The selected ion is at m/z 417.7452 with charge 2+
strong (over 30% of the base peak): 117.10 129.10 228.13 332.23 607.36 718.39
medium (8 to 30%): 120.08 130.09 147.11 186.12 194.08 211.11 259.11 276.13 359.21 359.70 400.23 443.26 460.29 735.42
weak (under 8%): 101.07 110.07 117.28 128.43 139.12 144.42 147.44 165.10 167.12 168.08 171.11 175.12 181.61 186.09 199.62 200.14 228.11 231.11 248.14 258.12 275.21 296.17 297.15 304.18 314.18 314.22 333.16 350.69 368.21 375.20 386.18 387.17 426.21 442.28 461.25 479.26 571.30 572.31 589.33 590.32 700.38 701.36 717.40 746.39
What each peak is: 101.07 immonium Q | 120.08 immonium F | 129.10 y1-H2O+ | 130.09 y1-NH3+ | 147.11 y1+ | 186.09 int QG | 186.12 int GK | 200.14 a2+ | 211.11 b2-NH3+ | 228.13 b2+ | 248.14 int QF-CO | 275.21 y2+ | 276.13 int QF | 304.18 y5++ | 314.18 int QGK | 314.22 y3-H2O+ | 332.23 y3+ | 333.16 int FQG | 359.70 y6-NH3++ | 368.21 y6++ | 375.20 b3+ | 442.28 y4-H2O+ | 443.26 y4-NH3+ | 460.29 y4+ | 461.25 int FQGK | 607.36 y5+ | 718.39 y6-NH3+ | 735.42 y6+
Candidate: VQFQGKK
Confidence in the match: confident, 99%
Not ruled out: none
Mods: none | Precursor mass error: -0.1 ppm | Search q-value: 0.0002 | Organism: Homo sapiens | Order taken from the database: none

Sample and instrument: Sample origin: Homo sapiens. Proteins were subjected to digestion with trypsin. Which instrument? Q Exactive HF.